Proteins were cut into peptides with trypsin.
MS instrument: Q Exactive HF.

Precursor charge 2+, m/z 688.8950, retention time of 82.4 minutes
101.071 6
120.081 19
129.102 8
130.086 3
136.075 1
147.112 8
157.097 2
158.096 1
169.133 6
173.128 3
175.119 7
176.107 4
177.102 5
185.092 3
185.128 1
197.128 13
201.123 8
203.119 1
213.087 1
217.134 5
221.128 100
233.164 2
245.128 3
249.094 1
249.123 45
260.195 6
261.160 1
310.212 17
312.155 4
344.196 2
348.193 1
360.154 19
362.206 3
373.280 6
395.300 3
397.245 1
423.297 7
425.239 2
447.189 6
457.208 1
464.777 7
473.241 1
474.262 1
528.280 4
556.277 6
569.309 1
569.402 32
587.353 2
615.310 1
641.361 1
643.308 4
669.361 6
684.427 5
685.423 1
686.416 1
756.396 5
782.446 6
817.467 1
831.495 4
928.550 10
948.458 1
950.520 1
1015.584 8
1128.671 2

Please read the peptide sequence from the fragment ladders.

The neutral mass of the precursor (m/z 688.8950, 2+) is 1375.775 Da.

y ladder, starting at 19.018 for water plus a proton, read from the C-terminus:
y1 147.112: +128.094 = K
y2 260.195: +113.083 = L/I
y3 373.280: +113.085 = L/I
y5 569.402: +196.122 = a gap that may be P + V (this step gives no order)
y6 684.427: +115.025 = D
y7 831.495: +147.068 = F
y8 928.550: +97.055 = P
y9 1015.584: +87.034 = S
y10 1128.671: +113.087 = L/I
Delta mass, final y ion to intact peptide (MH+): 248.11 = a gap that may be F + T (this step gives no order)

Starting from a proton (1.007), the b series reads from the N-terminus:
b2 249.123: +248.116 = a gap that may be F + T (this step gives no order)
b3 362.206: +113.083 = L/I

Together the steps give [248.116]LSPFD[196.122]LLK, with each open stretch written as its mass. Read L as L or I.

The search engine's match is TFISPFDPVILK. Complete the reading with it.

- TF: calculated 248.116, observed 248.116
- PV: calculated 196.121, observed 196.122
Whole peptide: calculated 1375.775 Da, measured 1375.775.

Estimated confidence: near certain, 99%
Assignments:
  120.081 immonium F
  129.102 y_1-H2O
  130.086 y_1-NH3
  147.112 y_1
  157.097 int. SP-CO
  169.133 int. PV-CO
  173.128 int. IS-CO
  185.092 int. SP
  197.128 int. PV
  201.123 int. IS
  213.087 int. DP
  217.134 int. PF-CO
  221.128 a_2
  233.164 int. FI-CO
  245.128 int. PF
  249.123 b_2
  260.195 y_2
  261.160 int. FI
  310.212 int. PVI
  312.155 int. DPV
  344.196 b_3-H2O
  348.193 int. FIS
  360.154 int. PFD
  362.206 b_3
  373.280 y_3
  423.297 int. PVIL
  425.239 int. DPVI
  447.189 int. SPFD
  457.208 int. PFDP
  464.777 y_8(2+)
  528.280 b_5-H2O
  556.277 int. PFDPV
  569.402 y_5
  669.361 int. PFDPVI
  684.427 y_6
  831.495 y_7
  928.550 y_8
  1015.584 y_9
  1128.671 y_10